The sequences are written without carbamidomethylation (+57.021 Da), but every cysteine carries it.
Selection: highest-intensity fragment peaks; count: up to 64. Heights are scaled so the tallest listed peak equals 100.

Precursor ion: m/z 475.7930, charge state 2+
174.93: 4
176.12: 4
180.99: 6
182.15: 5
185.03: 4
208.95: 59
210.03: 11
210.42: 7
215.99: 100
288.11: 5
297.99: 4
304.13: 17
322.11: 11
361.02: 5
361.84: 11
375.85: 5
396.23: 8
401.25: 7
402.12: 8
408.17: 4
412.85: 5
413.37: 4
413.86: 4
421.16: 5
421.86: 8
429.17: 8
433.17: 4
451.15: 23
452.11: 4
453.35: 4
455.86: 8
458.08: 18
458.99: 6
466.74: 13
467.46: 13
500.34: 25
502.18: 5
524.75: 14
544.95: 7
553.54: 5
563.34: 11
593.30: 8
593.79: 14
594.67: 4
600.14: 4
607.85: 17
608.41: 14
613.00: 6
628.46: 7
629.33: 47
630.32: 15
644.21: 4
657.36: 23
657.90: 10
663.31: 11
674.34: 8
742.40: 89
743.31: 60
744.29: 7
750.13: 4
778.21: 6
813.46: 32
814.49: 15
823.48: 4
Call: HAIEVLIR (99%)
Modified residues: none; Formula: C43H75N13O11; Theoretical neutral mass: 949.5709 Da; Matched intensity: 43%; Bond coverage: 6 of 7; Residues the ladder does not order: I7-R8
Peak identities: y2 288.11 | y3 401.25 | y4 500.34 | y5 629.33 | y6 742.40 | y7 813.46 | b2 208.95 | b3 322.11 | b4 451.15 | b6 663.31 | b3-18 304.13 | b4-18 433.17 | a2 180.99 | parent-18^2 466.74 | b4 iso1 452.11 | y5 iso1 630.32 | y7 iso1 814.49

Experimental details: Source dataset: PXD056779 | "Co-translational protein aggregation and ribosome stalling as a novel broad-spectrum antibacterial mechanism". Biological source: Escherichia coli. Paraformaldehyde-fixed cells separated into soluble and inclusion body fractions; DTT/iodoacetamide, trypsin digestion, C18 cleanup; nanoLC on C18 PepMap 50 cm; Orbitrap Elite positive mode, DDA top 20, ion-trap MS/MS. The enzyme used for digestion was trypsin. What were the spectra measured on? LTQ Orbitrap Elite. Low-resolution MS/MS; allow 0.5 m/z on fragment masses.